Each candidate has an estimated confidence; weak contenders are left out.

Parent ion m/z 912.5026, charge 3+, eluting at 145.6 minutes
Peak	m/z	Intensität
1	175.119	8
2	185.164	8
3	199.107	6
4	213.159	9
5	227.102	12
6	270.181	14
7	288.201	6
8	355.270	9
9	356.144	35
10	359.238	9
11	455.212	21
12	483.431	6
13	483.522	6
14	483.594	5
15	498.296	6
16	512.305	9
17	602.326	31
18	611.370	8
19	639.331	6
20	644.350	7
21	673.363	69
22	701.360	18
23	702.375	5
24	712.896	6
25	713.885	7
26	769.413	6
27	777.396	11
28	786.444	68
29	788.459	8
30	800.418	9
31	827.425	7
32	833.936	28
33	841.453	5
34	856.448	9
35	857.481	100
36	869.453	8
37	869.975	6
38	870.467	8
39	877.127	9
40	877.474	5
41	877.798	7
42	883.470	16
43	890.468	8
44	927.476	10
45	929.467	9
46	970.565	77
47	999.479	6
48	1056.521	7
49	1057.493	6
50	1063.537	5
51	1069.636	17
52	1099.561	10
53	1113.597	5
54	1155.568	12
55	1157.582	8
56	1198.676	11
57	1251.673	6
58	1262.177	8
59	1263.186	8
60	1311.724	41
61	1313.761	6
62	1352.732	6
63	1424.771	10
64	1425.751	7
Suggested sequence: LVGIEVGPKPASYPEEVIALANEALR 0.99
PTMs: none
Formula: C124H203N31O38
Calculated mass: 2734.4905 Da
Mass error: -1.7 ppm
Matched intensity: 69%
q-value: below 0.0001
Species: [Clostridium] asparagiforme
Measured neutral mass: 2734.486 Da
Matched peaks: [(857.481, "y8"), (970.565, "y9"), (673.363, "y6"), (786.444, "y7"), (1311.724, "b13"), (356.144, "internal PEE"), (602.326, "y5"), (833.936, "b16^2"), (455.212, "internal PEEV"), (1069.636, "y10"), (883.470, "b17^2"), (270.181, "b3"), (227.102, "internal PE"), (1198.676, "y11"), (1424.771, "y13"), (213.159, "b2"), (512.305, "b5"), (359.238, "y3"), (185.164, "a2"), (175.119, "y1"), (1262.177, "y24^2"), (611.370, "b6"), (639.331, "internal PEEVIA"), (288.201, "y2"), (199.107, "internal PE-CO"), (769.413, "b15^2"), (712.896, "y13^2")]

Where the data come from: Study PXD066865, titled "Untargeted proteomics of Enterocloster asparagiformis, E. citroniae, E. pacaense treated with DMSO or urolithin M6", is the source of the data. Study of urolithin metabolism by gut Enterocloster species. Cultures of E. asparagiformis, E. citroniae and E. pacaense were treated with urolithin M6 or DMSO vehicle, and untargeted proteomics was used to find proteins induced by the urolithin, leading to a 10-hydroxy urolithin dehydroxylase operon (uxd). Recorded for this sample: material: cell lysate; treatment: vehicle (DMSO); time: 4 h. Proteins were subjected to digestion with trypsin. Instrument | Orbitrap Fusion.